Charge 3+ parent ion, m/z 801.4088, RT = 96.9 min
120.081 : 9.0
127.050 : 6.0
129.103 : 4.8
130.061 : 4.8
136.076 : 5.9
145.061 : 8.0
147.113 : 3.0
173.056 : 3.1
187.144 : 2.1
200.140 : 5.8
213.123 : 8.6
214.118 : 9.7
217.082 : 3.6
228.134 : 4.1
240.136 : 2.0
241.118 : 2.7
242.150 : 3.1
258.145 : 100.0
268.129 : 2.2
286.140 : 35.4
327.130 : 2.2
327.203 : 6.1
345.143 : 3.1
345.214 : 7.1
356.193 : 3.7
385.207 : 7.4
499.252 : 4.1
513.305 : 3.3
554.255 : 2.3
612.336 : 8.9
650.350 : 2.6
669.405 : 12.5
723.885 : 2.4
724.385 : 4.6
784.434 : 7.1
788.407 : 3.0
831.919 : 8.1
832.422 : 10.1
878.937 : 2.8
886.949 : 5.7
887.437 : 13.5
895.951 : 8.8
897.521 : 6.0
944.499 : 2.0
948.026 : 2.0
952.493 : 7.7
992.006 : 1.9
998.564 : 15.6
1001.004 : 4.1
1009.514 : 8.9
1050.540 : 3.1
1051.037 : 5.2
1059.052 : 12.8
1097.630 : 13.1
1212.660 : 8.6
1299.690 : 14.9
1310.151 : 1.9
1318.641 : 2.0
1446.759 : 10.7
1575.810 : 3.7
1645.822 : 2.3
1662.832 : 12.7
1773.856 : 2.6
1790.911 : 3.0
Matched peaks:
147.113 → y1
345.214 → y3
513.305 → y5
669.405 → y6
784.434 → y7
897.521 → y8
998.564 → y9
1097.630 → y10
1212.660 → y11
1299.690 → y12
650.350 → y12++
1446.759 → y13
723.885 → y13++
1575.810 → y14
788.407 → y14++
1662.832 → y15
831.919 → y15++
895.951 → y16++
952.493 → y17++
1009.514 → y18++
1059.052 → y19++
173.056 → b1
286.140 → b2
385.207 → b3
499.252 → b4
612.336 → b5
129.103 → y1-H2O
327.203 → y3-H2O
1645.822 → y15-NH3
1773.856 → y16-NH3
886.949 → y16-H2O++
887.437 → y16-NH3++
1001.004 → y18-NH3++
1050.540 → y19-NH3++
268.129 → b2-H2O
145.061 → a1
258.145 → a2
200.140 → int(NL-CO)
214.118 → int(VN)
217.082 → int(SE)
228.134 → int(NL)
242.150 → int(LQ)
327.130 → int(QSE-H2O)
345.143 → int(QSE)
356.193 → int(NLQ)
120.081 → imm. F
832.422 → y15++ M+1
1051.037 → y19-NH3++ M+1
Rank 1: [+57.0215]-DIVNLQSEFSDVTLDRPAPTK
Conf.: 0.80
Not ruled out: D[+57.0215]IVNLQSEFSDVTLDRPAPTK (confidence 0.10)
The peaks do not settle the modification site.

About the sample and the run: The biological material was derived from Trichoplusia ni. Human UBR4/KCMF1/CALM1 E4 ubiquitin ligase complexes (wild type and deletions of the KCMF1 ZZ-DZB domain, the UBR4 BS2 domain or the UBR4 UBL domain) were purified from insect cells. LC-MS identified insect proteins that copurify with the complexes, looking for proteins lost on domain deletion. Digests with three proteases were used to map the native N-termini of the copurified proteins. Each run is a combined search result covering several complex variants. The sample: strain: High Five cells; material: purified recombinant human UBR4/KCMF1/CALM1 complex with copurified insect proteins; extract: HisTrap affinity and size-exclusion purification. Cleaved with trypsin. Which instrument and fragmentation? Orbitrap Exploris 480 and HCD.